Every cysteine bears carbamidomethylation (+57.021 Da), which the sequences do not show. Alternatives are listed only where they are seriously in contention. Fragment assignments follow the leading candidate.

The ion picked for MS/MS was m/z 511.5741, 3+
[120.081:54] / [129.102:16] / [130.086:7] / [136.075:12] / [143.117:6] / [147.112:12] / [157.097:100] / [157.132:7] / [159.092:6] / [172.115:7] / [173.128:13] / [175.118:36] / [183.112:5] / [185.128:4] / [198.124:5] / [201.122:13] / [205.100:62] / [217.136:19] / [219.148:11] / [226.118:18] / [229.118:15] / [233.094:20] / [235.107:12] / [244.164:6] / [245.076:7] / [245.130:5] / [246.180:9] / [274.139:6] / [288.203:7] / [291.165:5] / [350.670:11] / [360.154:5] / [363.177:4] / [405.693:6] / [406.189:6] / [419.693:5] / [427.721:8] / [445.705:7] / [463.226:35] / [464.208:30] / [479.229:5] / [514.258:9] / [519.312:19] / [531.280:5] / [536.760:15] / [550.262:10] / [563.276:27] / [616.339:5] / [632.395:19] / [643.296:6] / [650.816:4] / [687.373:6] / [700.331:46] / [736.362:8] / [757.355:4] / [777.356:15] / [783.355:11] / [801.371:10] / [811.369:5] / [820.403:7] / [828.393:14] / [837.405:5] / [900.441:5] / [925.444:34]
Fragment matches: 120.081 imm(F) | 175.118 y1 | 198.124 int. PQ-CO | 201.122 int. LD-CO | 205.100 a2 | 217.136 int. ML-CO | 226.118 int. PQ | 229.118 int. LD | 233.094 b2 | 245.130 int. ML | 274.139 int. VSS | 350.670 y6²⁺ | 360.154 y3-NH3 | 363.177 int. PQH | 405.693 y7-H2O²⁺ | 406.189 y7-NH3²⁺ | 463.226 y8²⁺ | 464.208 y4 | 536.760 y9²⁺ | 563.276 y5 | 650.816 y11²⁺ | 700.331 y6 | 811.369 y7-NH3 | 828.393 y7 | 925.444 y8
ID: TMLDFPQHVSSDR [confident, 99%]
Monoisotopic mass: 1531.7089 Da | Error: -5.5 ppm | Bond coverage: 8 of 12 | Source protein: Neurolysin, mitochondrial (Nln, Q91YP2) | Protein's organism: Mus musculus

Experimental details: Organism(s): Mus musculus. Recorded for this sample: material: male germ cells; fraction: fraction 1. Protease used: trypsin. The measurements used Q Exactive HF as the mass spectrometer and HCD for fragmentation.